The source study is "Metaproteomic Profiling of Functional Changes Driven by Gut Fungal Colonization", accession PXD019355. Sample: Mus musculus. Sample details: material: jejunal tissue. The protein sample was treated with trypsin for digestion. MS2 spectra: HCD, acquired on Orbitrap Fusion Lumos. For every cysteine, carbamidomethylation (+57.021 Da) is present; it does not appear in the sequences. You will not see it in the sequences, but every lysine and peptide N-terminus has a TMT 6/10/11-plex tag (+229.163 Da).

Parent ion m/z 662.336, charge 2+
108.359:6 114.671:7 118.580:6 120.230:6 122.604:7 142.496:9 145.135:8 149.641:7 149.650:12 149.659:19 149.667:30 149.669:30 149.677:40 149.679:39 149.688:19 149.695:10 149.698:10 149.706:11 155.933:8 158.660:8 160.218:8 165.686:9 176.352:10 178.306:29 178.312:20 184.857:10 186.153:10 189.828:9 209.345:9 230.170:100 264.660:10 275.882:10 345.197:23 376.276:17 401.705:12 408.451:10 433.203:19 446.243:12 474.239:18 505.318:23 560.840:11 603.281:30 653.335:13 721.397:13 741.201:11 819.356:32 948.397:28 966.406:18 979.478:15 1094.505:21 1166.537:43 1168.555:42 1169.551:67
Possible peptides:
1) DEESEEK [95%]
Modified residues: only the fixed ones; Molecular formula: C49[13C]8H92N10[15N]2O23; Bond coverage: 5 of 6; Precursor neutral mass: 1322.657 Da; Order not fixed by the main ion series: S4-E5
Assignments:
230.17 → cleaved tag
345.20 → b1+
376.28 → y1+
446.24 → a2+
474.24 → b2+
505.32 → y2+
603.28 → b3+
653.34 → precursor-H2O++
721.40 → y4+
819.36 → b5+
948.40 → b6+
979.48 → y6+